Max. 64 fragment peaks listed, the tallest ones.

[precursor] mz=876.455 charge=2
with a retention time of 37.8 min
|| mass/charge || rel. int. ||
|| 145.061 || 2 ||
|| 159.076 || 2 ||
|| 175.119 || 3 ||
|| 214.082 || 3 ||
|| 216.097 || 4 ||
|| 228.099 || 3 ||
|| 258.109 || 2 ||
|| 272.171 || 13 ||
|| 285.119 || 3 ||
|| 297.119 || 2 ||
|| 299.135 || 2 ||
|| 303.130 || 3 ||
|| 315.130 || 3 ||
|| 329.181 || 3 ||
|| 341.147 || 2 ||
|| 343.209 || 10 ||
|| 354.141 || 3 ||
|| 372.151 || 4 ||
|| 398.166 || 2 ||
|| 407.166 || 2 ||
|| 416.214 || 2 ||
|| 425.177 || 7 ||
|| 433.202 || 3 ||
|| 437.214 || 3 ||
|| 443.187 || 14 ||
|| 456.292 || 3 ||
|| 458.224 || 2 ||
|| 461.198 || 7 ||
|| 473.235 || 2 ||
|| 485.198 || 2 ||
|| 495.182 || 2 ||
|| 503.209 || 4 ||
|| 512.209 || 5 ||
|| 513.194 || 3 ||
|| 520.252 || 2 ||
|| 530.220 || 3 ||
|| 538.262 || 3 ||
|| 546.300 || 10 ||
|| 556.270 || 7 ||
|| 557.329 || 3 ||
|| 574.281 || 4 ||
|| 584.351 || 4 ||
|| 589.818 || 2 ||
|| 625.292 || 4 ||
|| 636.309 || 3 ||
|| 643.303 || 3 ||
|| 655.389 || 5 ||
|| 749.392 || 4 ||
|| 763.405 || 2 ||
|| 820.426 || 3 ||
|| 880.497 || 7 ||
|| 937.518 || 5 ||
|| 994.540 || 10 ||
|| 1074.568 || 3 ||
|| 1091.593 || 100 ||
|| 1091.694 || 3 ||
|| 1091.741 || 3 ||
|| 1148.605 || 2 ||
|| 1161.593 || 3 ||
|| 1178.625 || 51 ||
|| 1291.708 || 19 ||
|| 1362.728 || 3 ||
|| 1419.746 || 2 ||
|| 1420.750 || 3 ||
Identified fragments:
  175.119 y(1)
  272.171 y(2)
  343.209 y(3)
  456.292 y(4)
  584.351 y(5)
  655.389 y(6)
  880.497 y(8)
  937.518 y(9)
  994.540 y(10)
  1091.593 y(11)
  546.300 y(11)++
  1178.625 y(12)
  589.818 y(12)++
  1291.708 y(13)
  159.076 b(2)
  461.198 b(6)
  574.281 b(7)
  1074.568 y(11)-NH3
  1161.593 y(12)-NH3
  228.099 b(3)-H2O
  315.130 b(4)-H2O
  372.151 b(5)-H2O
  443.187 b(6)-H2O
  556.270 b(7)-H2O
  643.303 b(8)-H2O
  433.202 a(6)
  145.061 int. GS
  216.097 int. SGA
  299.135 int. SPGG
  303.130 int. SSGA
  329.181 int. SGAL
  437.214 int. PGGPQ
Best hit: TGSSGALSPGGPQAQIAPR
Confidence: 99%
Mods: none; Calculated monoisotopic mass: 1750.8962 Da; Bonds covered: 13 of 18; Protein: EMILIN-1 (EMILIN1, Q9Y6C2); Organism: Homo sapiens; Neutral mass: 1750.895 Da; Residues the ladder does not order: T1-G2, S3-A6, P12-Q13

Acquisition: The sample is from Homo sapiens. Experimental condition: clinical group: histologically normal; time: adult; material: prostate; extract: basic reversed-phase peptide fractionation; method: basic reversed-phase fractionation, LTQ Orbitrap Elite; fraction: 03. Fragmentation | HCD.